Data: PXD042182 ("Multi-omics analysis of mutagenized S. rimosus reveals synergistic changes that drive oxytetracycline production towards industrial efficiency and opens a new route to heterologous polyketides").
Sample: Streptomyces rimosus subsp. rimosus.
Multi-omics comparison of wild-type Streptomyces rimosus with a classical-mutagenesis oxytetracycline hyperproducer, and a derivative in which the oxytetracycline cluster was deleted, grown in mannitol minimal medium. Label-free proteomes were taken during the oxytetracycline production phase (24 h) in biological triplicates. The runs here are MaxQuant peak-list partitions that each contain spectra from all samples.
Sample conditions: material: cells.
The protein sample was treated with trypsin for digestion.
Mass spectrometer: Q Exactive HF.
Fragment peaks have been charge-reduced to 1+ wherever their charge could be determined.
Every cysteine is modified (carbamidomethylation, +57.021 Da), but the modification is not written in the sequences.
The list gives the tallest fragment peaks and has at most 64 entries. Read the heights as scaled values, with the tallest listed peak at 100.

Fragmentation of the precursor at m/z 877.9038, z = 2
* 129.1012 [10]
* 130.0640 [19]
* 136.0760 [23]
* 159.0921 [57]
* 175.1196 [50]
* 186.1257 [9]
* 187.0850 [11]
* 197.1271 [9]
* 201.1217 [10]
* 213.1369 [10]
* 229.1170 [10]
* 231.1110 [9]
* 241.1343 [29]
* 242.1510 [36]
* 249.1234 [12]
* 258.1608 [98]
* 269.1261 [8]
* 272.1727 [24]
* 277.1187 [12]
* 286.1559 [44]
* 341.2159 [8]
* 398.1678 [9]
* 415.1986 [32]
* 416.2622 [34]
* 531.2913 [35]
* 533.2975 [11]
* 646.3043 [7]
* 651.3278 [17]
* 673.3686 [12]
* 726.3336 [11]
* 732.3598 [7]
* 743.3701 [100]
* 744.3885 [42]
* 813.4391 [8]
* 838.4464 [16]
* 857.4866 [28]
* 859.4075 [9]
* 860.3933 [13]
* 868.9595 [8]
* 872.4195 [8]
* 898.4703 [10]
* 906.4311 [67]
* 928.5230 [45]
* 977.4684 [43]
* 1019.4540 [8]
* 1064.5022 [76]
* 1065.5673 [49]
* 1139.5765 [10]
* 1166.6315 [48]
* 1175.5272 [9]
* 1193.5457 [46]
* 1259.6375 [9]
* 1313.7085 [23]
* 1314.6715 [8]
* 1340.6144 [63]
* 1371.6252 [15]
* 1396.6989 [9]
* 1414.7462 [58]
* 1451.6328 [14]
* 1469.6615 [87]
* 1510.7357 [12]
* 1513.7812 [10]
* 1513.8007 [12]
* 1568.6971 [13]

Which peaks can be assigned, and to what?
743.37 y6, 258.16 a2, 1469.66 y12, 1064.50 y9, 906.43 y7, 1340.61 y11, 159.09 immonium W, 175.12 y1, 1193.55 y10, 286.16 b2, 977.47 y8, 242.15 internal LQ, 531.29 y4, 416.26 y3, 415.20 b3, 136.08 immonium Y, 249.12 internal EF-28, 277.12 internal EF, 229.12 internal VE, 201.12 internal VE-28, 1175.53 y10-18

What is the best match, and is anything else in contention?
  WVEFESAYPDDLQR	near certain

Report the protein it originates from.
Pseudouridine synthase (rluD, A0ABY3Z9T3), residues 290 to 303.